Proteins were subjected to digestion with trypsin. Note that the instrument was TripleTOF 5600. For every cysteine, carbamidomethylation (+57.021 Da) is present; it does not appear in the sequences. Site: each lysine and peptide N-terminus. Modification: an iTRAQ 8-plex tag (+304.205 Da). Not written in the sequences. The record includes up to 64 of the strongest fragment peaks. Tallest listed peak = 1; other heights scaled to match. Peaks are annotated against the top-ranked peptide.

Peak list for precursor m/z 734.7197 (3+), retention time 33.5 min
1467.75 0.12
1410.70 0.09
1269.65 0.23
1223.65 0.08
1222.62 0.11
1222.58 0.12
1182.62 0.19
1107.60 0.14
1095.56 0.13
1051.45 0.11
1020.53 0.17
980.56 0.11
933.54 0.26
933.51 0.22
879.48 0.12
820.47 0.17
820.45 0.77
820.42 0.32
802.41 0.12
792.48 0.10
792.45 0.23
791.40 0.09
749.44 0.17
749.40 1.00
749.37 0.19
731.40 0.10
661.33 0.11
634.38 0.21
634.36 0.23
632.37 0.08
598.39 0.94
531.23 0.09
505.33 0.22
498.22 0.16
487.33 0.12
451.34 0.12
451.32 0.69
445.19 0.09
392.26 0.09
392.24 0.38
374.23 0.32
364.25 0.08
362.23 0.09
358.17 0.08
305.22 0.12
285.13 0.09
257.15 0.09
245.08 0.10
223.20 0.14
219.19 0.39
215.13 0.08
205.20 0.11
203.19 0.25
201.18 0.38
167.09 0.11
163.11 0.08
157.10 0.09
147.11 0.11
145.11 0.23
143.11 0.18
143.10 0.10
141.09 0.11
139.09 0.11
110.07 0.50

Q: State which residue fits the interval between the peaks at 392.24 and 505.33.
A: Gap: 113.09 | Match: leucine or isoleucine (L/I) | Residue mass: 113.08

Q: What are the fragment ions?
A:
- 110.07: Imm-H
- 245.08: internal ED
- 285.13: internal HF
- 364.25: a1
- 392.24: b1
- 451.32: y1
- 487.33: b2-H2O
- 505.33: b2
- 598.39: y2
- 634.36: b3
- 731.40: b4-H2O
- 749.40: b4
- 792.45: a5
- 792.48: y4
- 820.45: b5
- 879.48: y5
- 933.51: b6
- 980.56: y6
- 1095.56: y7
- 1107.60: b8
- 1182.62: y8
- 1222.62: b9
- 1269.65: y9
- 1410.70: b11

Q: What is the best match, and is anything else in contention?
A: SLEDALSSDTSGHFK (prob. 99%)

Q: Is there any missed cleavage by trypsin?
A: Zero.

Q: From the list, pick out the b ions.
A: b1, b2, b3, b4, b5, b6, b8, b9 and b11.

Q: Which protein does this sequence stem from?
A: Annexin (ANXA6, A0ABI7Y8N5), residues 551 to 565.